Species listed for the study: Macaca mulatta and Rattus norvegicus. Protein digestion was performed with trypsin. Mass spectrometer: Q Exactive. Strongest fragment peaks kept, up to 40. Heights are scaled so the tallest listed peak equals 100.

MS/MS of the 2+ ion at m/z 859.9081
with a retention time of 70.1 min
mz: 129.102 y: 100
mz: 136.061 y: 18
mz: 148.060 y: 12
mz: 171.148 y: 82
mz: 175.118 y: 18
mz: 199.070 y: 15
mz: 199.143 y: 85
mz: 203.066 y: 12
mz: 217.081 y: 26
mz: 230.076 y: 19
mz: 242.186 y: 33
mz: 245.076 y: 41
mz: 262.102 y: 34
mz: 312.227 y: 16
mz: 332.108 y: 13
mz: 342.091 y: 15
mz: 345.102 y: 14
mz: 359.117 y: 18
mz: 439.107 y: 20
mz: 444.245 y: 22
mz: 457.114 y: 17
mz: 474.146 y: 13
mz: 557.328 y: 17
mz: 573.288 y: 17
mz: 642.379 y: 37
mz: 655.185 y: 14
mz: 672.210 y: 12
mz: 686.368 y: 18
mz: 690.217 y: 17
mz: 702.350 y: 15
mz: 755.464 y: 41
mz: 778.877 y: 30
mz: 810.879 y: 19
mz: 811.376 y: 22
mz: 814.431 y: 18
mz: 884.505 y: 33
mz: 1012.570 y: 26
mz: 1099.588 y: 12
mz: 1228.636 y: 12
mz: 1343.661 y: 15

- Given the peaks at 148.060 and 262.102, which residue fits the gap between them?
  The gap is 114.042, which matches asparagine (N), residue mass 114.043.

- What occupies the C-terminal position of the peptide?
  Glutamate (E)

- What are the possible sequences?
  VVLKSDIEQSEDNNE
ID confidence: near certain, 99%
Lower-ranked matches: none

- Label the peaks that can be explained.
  148.060: y1, 171.148: a2, 199.070: internal-SE-H2O, 199.143: b2, 203.066: internal-SD, 217.081: internal-SE, 230.076: internal-DN, 242.186: internal-LK, 245.076: y2-NH3, 262.102: y2, 312.227: b3, 332.108: internal-SED, 359.117: y3-NH3, 444.245: internal-LKSD, 474.146: y4-NH3, 642.379: b6, 690.217: y6-NH3, 755.464: b7, 884.505: b8, 1012.570: b9, 1099.588: b10, 1228.636: b11, 1343.661: b12

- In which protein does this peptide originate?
  Ankyrin-2 isoform 2 (ANK2, H9FTB9, Macaca mulatta), residues 1870 to 1884.

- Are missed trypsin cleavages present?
  1 skipped, after K4.